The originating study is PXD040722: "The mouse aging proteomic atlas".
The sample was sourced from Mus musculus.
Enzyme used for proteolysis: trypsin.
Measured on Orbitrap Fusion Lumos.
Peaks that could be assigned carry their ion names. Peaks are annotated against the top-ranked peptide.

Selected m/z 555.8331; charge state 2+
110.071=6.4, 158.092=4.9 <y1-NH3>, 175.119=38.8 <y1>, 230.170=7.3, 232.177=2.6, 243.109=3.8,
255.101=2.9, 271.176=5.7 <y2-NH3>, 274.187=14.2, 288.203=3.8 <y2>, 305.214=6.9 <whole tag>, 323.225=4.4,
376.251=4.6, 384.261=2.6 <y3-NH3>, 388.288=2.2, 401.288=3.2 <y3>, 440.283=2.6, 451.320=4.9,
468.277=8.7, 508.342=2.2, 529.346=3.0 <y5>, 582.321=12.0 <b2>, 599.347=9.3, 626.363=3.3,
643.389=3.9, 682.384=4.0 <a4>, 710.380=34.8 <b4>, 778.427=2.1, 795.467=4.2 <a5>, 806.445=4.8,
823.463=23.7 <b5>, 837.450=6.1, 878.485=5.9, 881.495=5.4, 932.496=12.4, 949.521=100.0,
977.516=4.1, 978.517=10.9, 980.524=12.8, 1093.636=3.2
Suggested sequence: [TMTpro]-SW[Trp->Kynurenin]AGLLR
Conf.: probable, 90%
Molecular formula: C44[13C]7H84N12[15N]2O13
Theoretical neutral mass: 1109.6518 Da
Mass error: -0.1 ppm
Intensity explained: 37%
Backbone bonds with an ion: 4 of 6
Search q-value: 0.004
Taxon: Mus musculus
Neutral mass: 1109.652 Da
Stretches of unproven order: S1-W2, A3-G4